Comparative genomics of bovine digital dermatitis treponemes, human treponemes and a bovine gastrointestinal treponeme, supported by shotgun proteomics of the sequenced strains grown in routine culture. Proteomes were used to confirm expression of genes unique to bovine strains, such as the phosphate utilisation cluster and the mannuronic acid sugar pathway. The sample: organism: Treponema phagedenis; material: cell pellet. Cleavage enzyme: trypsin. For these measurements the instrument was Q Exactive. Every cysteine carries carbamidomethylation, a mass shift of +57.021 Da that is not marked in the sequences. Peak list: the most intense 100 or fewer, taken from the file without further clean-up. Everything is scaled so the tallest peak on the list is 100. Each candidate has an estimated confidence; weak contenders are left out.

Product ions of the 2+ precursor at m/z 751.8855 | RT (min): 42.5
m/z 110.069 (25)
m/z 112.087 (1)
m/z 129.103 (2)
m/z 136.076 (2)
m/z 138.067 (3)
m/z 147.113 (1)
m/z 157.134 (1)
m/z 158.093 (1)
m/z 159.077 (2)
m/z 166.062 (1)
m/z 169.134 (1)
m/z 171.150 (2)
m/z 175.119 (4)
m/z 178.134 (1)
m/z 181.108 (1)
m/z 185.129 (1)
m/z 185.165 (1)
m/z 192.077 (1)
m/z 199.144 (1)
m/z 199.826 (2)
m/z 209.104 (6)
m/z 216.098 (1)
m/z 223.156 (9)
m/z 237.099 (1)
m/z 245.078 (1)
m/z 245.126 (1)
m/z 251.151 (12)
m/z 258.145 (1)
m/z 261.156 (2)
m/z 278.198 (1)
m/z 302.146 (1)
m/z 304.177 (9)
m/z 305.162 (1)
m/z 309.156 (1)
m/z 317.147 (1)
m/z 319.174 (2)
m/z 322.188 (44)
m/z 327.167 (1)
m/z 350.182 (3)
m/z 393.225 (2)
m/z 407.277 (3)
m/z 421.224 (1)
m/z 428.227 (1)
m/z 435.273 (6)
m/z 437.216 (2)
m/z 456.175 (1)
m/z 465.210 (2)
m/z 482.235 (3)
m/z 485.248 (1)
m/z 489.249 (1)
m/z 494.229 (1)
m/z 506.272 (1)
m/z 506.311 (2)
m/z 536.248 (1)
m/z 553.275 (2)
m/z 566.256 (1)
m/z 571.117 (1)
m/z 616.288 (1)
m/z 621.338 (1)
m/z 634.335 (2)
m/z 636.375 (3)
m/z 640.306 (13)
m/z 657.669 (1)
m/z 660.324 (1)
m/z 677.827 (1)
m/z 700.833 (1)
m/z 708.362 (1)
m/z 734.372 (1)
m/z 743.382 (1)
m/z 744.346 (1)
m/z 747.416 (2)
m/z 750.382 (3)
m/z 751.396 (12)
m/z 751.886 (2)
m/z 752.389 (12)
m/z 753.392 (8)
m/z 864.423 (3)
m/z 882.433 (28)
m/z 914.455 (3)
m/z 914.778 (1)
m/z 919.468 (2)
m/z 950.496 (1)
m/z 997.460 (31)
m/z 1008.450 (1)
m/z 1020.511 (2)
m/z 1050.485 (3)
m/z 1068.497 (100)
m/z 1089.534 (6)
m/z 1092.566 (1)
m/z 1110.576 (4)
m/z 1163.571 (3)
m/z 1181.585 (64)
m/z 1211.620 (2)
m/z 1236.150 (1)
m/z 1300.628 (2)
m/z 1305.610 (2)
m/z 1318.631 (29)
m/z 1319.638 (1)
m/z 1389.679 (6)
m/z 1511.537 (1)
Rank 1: IAHLADEISAYGSR
Assignment confidence: near certain, 99%
Mods: none
Molecular formula: C65H103N19O22
Theoretical neutral mass: 1501.7525 Da
Precursor mass error: +2.6 ppm
Intensity explained: 80%
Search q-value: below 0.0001
Observed mass: 1501.756 Da
Residues the ladder does not order: E7-I8, G12-S13
Ions assigned:
  110.07 H immonium
  112.09 R-NH3 immonium
  136.08 Y immonium
  157.13 a2
  158.09 y1-NH3
  175.12 y1
  181.11 int(AH-CO)
  185.13 b2
  209.10 int(AH)
  223.16 int(HL-CO)
  245.08 int(DE)
  245.13 y2-NH3
  251.15 int(HL)
  302.15 y3-NH3
  304.18 b3-H2O
  319.17 y3
  322.19 b3
  393.23 int(AHLA)
  407.28 a4
  435.27 b4
  437.22 int(HLAD)
  465.21 y4-NH3
  482.24 y4
  506.31 b5
  536.25 y5-NH3
  553.28 y5
  621.34 b6
  640.31 y6
  751.89 prec^2
  864.42 y8-H2O
  882.43 y8
  950.50 b9
  997.46 y9
  1050.49 y10-H2O
  1068.50 y10
  1163.57 y11-H2O
  1181.59 y11
  1300.63 y12-H2O
  1318.63 y12
  1319.64 y12 iso1
  1389.68 y13
Likely interfering peptide: SAGTPATEDTITPVGIQMGHGSK/3 at m/z 752.37, with y1 147.11, b2 159.08, b3 216.10, b4 317.15, y4 428.23, y5 485.25, y6 616.29, y7 744.35, y9 914.46, y11 1110.58, y12 1211.62